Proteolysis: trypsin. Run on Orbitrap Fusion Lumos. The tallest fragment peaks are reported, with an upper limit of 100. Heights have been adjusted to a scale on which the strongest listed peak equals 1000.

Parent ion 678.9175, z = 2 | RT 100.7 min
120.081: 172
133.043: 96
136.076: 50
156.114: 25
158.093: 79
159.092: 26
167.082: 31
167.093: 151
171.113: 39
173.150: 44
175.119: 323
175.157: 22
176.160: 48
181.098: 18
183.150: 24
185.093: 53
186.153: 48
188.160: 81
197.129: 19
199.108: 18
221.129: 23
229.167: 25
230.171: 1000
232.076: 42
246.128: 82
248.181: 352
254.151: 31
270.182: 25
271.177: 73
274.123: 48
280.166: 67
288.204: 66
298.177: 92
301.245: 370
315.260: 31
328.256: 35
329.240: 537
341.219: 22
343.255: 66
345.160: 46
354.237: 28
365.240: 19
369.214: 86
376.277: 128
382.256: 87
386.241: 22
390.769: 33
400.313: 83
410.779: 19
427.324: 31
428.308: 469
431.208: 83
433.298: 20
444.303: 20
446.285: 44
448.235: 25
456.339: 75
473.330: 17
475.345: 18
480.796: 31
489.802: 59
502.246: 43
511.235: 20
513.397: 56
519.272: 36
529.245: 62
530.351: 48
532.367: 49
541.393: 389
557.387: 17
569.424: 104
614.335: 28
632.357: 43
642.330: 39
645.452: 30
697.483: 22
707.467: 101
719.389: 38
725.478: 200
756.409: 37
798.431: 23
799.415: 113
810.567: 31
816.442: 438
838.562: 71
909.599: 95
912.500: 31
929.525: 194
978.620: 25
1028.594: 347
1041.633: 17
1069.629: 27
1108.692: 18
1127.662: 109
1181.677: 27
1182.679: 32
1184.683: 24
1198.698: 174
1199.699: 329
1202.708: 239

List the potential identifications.
(tmt)-VVLPSLAC(cam)LR [secure, 99%]

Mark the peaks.
y1 = 175.119 | y2 = 288.204 | y3 = 448.235 | y4 = 519.272 | y5 = 632.357 | y6 = 719.389 | y7 = 816.442 | y8 = 929.525 | y9 = 1028.594 | b1 = 329.240 | b2 = 428.308 | b3 = 541.393 | b5 = 725.478 | b6 = 838.562 | b7 = 909.599 | b8 = 1069.629 | y1-NH3 = 158.093 | y2-NH3 = 271.177 | y3-NH3 = 431.208 | y4-NH3 = 502.246 | y7-H2O = 798.431 | y7-NH3 = 799.415 | y8-NH3 = 912.500 | b5-H2O = 707.467 | a1 = 301.245 | a2 = 400.313 | a3 = 513.397 | a5 = 697.483 | a6 = 810.567 | a8 = 1041.633 | int. PS-H2O = 167.082 | int. PS = 185.093 | int. AC(cam) = 232.076 | int. C(cam)L-CO = 246.128 | int. C(cam)L = 274.123 | int. LPS-H2O = 280.166 | int. LPS = 298.177 | int. LAC(cam) = 345.160 | int. PSLA = 369.214 | int. PSLAC(cam) = 529.245 | int. PSLAC(cam)L = 642.330 | immonium C(cam) = 133.043 | cleaved tag = 230.171